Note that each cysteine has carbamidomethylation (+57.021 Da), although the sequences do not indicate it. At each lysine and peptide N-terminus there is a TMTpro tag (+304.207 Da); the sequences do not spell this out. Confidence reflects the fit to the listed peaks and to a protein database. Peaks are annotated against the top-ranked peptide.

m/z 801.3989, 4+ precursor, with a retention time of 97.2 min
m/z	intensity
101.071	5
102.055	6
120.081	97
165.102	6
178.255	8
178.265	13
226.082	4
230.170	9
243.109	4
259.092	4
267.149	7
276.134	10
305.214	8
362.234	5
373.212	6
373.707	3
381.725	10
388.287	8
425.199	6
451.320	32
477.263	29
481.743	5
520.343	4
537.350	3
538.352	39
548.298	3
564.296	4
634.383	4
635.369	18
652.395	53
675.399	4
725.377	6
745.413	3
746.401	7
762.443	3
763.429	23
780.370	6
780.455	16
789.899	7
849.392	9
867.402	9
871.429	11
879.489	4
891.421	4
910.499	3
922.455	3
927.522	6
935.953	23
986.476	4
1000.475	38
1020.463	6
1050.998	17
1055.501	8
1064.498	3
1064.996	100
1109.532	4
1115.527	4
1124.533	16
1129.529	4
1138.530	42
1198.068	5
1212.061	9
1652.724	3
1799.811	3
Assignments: 101.071 is immonium Q, 102.055 is immonium E, 120.081 is immonium F, 243.109 is QN internal, 259.092 is EE internal, 276.134 is FQ internal, 305.214 is cleaved tag, 362.234 is b1, 381.725 is y4-H2O 2+, 451.320 is y1, 477.263 is b2, 520.343 is y2-H2O, 538.352 is y2, 564.296 is b3, 634.383 is y3-H2O, 635.369 is y3-NH3, 652.395 is y3, 725.377 is b11 2+, 762.443 is y4-H2O, 763.429 is y4-NH3, 780.370 is b5, 780.455 is y4, 789.899 is b12 2+, 849.392 is b6-H2O, 867.402 is b6, 871.429 is b13 2+, 910.499 is y5-NH3, 927.522 is y5, 935.953 is b14 2+, 1000.475 is b15 2+, 1064.996 is b16 2+, 1109.532 is b8, 1129.529 is b17-H2O 2+, 1138.530 is b17 2+, 1212.061 is b18 2+
Candidate sequences:
1. GN(+0.98)SSESIEAIREYEEEFFQNSK, probability 99%
Modifications: deamidation on N2
Molecular formula: C127[13C]14H214N30[15N]4O50
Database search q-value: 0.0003
Source protein: Dynamin-like GTPase OPA1, mitochondrial (Opa1, P58281)
Protein positions: 506-527
Measured neutral mass: 3201.566 Da

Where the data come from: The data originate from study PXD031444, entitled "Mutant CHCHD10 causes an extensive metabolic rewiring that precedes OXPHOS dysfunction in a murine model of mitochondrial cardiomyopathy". Derived from Mus musculus. The sample: material: heart. Digestion enzyme: trypsin. Fragment spectra were generated by HCD and measured on Orbitrap Fusion Lumos.